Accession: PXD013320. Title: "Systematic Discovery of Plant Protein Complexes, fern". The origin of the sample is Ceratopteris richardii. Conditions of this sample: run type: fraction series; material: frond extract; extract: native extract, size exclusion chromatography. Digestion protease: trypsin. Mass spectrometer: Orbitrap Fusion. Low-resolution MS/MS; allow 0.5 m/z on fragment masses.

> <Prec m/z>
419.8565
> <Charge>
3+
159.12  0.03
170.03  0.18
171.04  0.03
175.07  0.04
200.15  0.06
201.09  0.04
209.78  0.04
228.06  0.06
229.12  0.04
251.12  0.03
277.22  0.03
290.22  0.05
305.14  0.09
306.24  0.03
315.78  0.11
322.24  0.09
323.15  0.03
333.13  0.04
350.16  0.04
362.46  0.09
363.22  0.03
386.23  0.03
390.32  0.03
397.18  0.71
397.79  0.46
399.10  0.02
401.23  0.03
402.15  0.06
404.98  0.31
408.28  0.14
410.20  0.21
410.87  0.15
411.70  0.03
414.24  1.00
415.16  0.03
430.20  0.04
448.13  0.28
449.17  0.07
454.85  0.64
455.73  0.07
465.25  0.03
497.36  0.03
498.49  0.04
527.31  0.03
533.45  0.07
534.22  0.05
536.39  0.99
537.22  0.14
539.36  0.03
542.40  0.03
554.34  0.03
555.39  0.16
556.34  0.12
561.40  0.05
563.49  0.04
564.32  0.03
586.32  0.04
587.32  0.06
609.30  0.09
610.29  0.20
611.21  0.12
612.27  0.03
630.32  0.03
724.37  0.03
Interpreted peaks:
414.24,parent-18^3
536.39,y8^2
397.18,y6^2
454.85,y7^2
610.29,b4-18
315.78,y5^2
322.24,a2
290.22,y2
350.16,b2
175.07,y1
630.32,y5
465.25,b3
Top hit: WYDYPDKDR
Match confidence: confident, 99%
Precursor mass error: +1.2 ppm | Intensity explained: 49%